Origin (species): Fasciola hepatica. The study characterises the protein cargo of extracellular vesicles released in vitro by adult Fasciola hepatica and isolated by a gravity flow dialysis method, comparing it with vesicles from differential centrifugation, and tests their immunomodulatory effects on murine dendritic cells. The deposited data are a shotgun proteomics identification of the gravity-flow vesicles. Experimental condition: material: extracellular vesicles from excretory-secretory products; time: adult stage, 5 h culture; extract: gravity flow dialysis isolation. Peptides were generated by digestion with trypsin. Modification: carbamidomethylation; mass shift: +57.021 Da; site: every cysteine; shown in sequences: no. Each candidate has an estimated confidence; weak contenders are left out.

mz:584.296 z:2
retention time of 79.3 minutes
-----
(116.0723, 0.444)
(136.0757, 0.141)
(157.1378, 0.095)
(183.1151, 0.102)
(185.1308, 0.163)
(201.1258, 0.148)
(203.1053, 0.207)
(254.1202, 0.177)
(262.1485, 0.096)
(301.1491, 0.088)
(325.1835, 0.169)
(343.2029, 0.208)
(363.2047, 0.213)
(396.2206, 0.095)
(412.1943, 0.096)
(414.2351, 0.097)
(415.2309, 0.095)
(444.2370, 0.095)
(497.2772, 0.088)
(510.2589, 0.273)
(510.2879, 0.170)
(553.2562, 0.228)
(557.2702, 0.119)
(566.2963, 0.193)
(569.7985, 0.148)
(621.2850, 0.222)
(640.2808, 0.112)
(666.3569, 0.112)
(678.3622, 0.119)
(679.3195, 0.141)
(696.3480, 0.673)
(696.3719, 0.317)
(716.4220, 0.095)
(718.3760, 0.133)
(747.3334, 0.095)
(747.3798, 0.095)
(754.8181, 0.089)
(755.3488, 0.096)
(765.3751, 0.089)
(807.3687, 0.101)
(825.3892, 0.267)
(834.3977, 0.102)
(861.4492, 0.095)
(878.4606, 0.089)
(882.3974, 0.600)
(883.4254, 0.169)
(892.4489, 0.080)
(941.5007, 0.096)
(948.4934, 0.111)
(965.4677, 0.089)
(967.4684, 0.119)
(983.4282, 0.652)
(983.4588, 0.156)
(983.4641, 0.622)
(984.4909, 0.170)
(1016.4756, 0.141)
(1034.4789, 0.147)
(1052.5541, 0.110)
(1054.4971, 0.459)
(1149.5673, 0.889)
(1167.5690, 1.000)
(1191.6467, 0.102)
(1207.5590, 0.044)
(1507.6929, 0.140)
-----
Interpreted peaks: 262.15 = y2, 363.20 = y3, 510.26 = y4, 696.35 = y5, 825.39 = y6, 882.40 = y7, 983.46 = y8, 1054.50 = y9, 185.13 = b2, 343.20 = b4, 679.32 = y5-NH3, 807.37 = y6-H2O, 325.18 = b4-H2O
Interpretation: LATGEWFTSR
Estimated probability: 99%
Molecular formula: C53H78N14O16
Organism: Fasciola hepatica